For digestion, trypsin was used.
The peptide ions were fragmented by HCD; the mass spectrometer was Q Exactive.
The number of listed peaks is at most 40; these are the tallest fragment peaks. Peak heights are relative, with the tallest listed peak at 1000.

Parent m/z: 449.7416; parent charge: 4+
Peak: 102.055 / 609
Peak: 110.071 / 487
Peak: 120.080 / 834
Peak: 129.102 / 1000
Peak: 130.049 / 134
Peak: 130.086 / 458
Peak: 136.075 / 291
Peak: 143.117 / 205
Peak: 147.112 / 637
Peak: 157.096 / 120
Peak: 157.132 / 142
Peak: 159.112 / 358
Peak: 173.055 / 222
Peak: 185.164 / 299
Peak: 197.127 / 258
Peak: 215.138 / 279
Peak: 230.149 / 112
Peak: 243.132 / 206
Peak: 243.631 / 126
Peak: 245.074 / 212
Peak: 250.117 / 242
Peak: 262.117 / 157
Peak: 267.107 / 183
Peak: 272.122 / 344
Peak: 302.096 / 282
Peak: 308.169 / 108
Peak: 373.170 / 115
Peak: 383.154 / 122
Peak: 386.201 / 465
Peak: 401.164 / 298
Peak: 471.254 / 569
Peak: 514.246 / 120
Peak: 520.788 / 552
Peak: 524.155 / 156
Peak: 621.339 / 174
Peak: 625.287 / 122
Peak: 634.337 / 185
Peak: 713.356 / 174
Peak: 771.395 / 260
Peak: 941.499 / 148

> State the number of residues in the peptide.
16 amino acid residues.

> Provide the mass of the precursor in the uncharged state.
The m/z less the proton mass (1.00728), all multiplied by 4, is 1794.937 Da.

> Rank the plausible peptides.
VGDEIEIVGIHEETKK
Confidence: 99%

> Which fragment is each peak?
| m/z | ion |
|---|---|
| 102.06 | Imm-E |
| 110.07 | Imm-H |
| 129.10 | a2 |
| 130.09 | y1-NH3 |
| 147.11 | y1 |
| 157.10 | b2 |
| 173.06 | internal-GD |
| 215.14 | internal-EI-CO |
| 230.15 | internal-TK |
| 243.13 | internal-EI |
| 245.07 | internal-DE |
| 267.11 | internal-HE |
| 272.12 | b3 |
| 302.10 | internal-GDE |
| 308.17 | internal-GIH |
| 373.17 | a4 |
| 383.15 | b4-H2O |
| 386.20 | y6(2+) |
| 401.16 | b4 |
| 471.25 | y8(2+) |
| 514.25 | b5 |
| 520.79 | y9(2+) |
| 634.34 | y5 |
| 771.40 | y6 |
| 941.50 | y8 |

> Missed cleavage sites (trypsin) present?
No cut occurred after K15, so the count is 1.

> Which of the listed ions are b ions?
b2, b3, b4 and b5.

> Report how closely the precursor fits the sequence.
Compared with the calculated m/z (449.7414), the error amounts to +0.5 ppm.